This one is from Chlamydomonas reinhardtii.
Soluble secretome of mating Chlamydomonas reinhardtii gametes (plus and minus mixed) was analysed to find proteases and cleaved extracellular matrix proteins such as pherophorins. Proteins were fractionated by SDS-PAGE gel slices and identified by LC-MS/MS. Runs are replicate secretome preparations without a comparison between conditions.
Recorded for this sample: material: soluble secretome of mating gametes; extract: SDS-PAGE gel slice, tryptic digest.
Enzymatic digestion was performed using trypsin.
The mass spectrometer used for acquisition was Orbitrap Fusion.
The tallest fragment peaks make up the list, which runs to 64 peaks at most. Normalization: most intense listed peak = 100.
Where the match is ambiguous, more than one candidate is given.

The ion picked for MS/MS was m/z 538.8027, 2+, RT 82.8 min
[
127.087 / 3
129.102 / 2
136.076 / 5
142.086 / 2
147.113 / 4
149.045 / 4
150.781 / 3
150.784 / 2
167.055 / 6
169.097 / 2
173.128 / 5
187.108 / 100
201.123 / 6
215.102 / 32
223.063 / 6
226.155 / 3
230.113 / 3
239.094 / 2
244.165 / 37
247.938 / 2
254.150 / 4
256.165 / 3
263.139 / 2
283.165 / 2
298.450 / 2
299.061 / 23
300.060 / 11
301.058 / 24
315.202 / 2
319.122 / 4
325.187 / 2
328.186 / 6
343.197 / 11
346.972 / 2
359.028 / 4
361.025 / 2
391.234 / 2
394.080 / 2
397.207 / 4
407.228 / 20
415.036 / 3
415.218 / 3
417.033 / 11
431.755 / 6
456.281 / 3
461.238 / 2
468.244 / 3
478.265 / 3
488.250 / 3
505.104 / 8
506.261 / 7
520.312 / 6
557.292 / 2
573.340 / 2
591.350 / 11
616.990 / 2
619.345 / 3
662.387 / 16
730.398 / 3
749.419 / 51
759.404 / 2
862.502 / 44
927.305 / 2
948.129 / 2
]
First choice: DVLSAALYPK (almost certain, 99%)
Mods: none; Theoretical neutral mass: 1075.5914 Da; Precursor error: -0.5 ppm; Explained intensity: 68%; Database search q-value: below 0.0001; Protein: Uncharacterized protein (CHLRE_06g258700v5, A0A2K3DMK8); Organism: Chlamydomonas reinhardtii
Identified fragments:
m/z 129.102: y1-H2O
m/z 136.076: imm(Y)
m/z 147.113: y1
m/z 173.128: int. LS-CO
m/z 187.108: a2
m/z 201.123: int. LS
m/z 215.102: b2
m/z 226.155: y2-H2O
m/z 230.113: int. SAA
m/z 244.165: y2
m/z 256.165: int. AAL
m/z 328.186: b3
m/z 343.197: int. LSAA
m/z 397.207: b4-H2O
m/z 407.228: y3
m/z 415.218: b4
m/z 431.755: y8²⁺
m/z 468.244: b5-H2O
m/z 520.312: y4
m/z 557.292: b6
m/z 591.350: y5
m/z 662.387: y6
m/z 749.419: y7
m/z 862.502: y8